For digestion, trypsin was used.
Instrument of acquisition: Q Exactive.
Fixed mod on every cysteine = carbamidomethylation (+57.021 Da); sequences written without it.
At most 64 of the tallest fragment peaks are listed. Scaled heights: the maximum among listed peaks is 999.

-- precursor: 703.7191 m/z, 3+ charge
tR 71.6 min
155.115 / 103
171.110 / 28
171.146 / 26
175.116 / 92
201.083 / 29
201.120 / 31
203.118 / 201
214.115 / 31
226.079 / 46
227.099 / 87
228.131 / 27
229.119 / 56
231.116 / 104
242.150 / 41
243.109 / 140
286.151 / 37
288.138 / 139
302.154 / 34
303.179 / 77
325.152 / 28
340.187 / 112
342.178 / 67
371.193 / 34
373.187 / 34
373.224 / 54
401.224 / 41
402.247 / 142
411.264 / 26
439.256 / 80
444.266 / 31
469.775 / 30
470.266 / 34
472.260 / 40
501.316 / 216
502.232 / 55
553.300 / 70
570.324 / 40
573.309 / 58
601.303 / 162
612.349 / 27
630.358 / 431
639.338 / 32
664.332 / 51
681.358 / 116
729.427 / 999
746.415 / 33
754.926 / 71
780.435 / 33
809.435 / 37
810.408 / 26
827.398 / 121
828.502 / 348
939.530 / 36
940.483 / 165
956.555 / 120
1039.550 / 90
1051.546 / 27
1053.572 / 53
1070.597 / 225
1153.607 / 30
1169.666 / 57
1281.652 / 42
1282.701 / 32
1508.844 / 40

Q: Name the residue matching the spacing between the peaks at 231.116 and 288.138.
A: The distance between the peaks is 57.022, which fits the residue mass of glycine (G), 57.021.

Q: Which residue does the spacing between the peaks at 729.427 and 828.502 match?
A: The gap amounts to 99.075; the matching residue is valine (V) at residue mass 99.068.

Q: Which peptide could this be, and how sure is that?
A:
  VMGLAEPELVNQVVEVVQR | secure

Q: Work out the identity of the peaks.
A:
729.43 → y6
630.36 → y5
828.50 → y7
1070.60 → y9
501.32 → y4
940.48 → b9
601.30 → b6
402.25 → y3
243.11 → NQ internal
288.14 → b3
827.40 → b8
956.56 → y8
681.36 → PELVNQ internal
340.19 → PEL internal
231.12 → b2
1039.55 → b10
227.10 → EP internal
439.26 → PELV internal
303.18 → y2
754.93 → y13²⁺
553.30 → PELVN internal
342.18 → VNQ internal
573.31 → a6
1169.67 → y10
229.12 → VE internal
373.22 → a4
1053.57 → y9-NH3
1281.65 → b12
242.15 → GLA internal
401.22 → b4
1508.84 → y13
472.26 → b5
286.15 → y2-NH3
939.53 → y8-NH3
373.19 → MGLA internal
470.27 → y8-NH3²⁺
371.19 → GLAE internal
302.15 → MGL internal
746.42 → y13-NH3²⁺
214.12 → VN internal
201.12 → VE-CO internal
444.27 → a5
469.78 → y8-H2O²⁺
201.08 → AE internal
171.11 → GL internal
612.35 → y5-H2O
228.13 → QV internal

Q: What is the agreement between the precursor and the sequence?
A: +2.6 ppm, based on a calculated m/z of 703.7173.

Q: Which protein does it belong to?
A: UPF0250 protein plu1293 (plu1293, Q7N765), residues 19 to 37.

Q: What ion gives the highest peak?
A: Assignment for m/z 729.427: y6, i.e. the last 6 residues (VEVVQR), charge 1+.